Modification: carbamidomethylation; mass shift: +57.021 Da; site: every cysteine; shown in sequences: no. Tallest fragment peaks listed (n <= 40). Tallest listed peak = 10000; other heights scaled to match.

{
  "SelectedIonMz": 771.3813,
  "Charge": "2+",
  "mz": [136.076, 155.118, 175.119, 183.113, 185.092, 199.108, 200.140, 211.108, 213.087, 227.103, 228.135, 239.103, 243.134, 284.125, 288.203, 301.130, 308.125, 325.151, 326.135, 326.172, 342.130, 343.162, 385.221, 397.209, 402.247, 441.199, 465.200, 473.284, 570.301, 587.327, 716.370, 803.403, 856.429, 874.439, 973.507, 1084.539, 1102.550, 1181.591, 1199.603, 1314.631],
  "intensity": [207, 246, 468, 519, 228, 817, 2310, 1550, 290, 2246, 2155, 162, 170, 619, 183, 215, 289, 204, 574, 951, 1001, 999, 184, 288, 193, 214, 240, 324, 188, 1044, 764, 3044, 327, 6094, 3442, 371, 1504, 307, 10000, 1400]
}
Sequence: NLDPEVASENANIR (confidence 0.99)
Mods: none
Theoretical neutral mass: 1540.7481 Da
Error: -0.1 ppm
Intensity explained: 94%
Bonds covered: 12 of 13
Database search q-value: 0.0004
Protein match: WD repeat-containing protein 55 (3E324, G5EEZ4)
Residues: 126-139
Protein's organism: Caenorhabditis elegans
Residues the ladder does not order: N1-L2
Peak annotations: 175.119 y1, 288.203 y2, 402.247 y3, 473.284 y4, 587.327 y5, 716.370 y6, 803.403 y7, 874.439 y8, 973.507 y9, 1102.550 y10, 1199.603 y11, 1314.631 y12, 228.135 b2, 343.162 b3, 385.221 y3-17, 570.301 y5-17, 856.429 y8-18, 1084.539 y10-18, 1181.591 y11-18, 211.108 b2-17, 325.151 b3-18, 326.135 b3-17, 200.140 a2, 185.092 internal DP-28, 199.108 internal PE-28, 213.087 internal DP, 227.103 internal PE, 326.172 internal LDP, 342.130 internal DPE, 397.209 internal PEVA, 441.199 internal DPEV

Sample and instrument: The material is from Caenorhabditis elegans. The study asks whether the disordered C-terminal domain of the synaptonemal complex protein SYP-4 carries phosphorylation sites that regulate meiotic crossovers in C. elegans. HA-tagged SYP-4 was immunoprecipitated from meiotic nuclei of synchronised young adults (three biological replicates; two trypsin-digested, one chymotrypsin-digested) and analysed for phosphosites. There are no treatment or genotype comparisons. Recorded for this sample: strain: syp-4::ha(ie29); gfp::cosa-1(meIs8); genotype: HA-tagged SYP-4, GFP-tagged COSA-1; material: meiotic nuclei from germline; time: young adult (48 hours after L1); medium: peptone-enriched nematode growth medium with E. coli OP50; treatment: bait: anti-HA antibody (SYP-4::HA); extract: anti-HA immunoprecipitation, in-gel digestion. The protein sample was treated with chymotrypsin for digestion.